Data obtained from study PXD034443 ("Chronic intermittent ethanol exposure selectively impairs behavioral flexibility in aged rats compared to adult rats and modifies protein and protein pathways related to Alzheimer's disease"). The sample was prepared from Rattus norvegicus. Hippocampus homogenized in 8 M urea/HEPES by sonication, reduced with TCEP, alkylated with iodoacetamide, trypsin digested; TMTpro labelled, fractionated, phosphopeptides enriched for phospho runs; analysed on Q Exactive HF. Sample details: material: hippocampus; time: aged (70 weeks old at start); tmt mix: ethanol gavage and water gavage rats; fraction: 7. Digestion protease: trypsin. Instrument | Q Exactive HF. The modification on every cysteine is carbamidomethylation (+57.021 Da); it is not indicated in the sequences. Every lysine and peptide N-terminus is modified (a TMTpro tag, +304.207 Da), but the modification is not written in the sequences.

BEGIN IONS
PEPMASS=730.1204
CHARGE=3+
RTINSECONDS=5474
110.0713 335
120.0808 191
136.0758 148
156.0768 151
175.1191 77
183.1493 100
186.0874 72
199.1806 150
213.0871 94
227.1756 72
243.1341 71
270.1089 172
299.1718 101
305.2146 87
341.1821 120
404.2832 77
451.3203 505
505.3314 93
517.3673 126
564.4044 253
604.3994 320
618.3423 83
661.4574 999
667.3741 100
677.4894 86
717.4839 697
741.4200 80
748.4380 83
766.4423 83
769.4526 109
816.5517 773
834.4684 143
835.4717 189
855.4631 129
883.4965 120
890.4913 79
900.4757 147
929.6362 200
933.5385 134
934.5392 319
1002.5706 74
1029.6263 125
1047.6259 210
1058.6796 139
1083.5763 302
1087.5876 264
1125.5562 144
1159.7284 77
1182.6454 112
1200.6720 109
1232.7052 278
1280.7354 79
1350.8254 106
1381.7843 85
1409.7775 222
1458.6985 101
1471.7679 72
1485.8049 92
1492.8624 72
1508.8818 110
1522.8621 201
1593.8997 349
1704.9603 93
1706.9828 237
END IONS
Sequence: TVVIVIETPDGVPIK
How sure: 98%
Elemental formula: C89[13C]14H176N18[15N]4O28
Error: +0.8 ppm
Intensity explained: 39%
Bonds covered: 10 of 14
Source protein: Complement C3 (C3, P01026)
Organism: Rattus norvegicus
Order not shown by the fragments: T1-V2, P9-V12
Assignments:
ion	m/z
y1+	451.3203
y2+	564.4044
y3+	661.4574
y7+	1029.6263
b2+	505.3314
b3+	604.3994
b4+	717.4839
b5+	816.5517
b6+	929.6362
b7+	1058.6796
b8+	1159.7284
internal-PDG	270.1089
cleaved tag	305.2146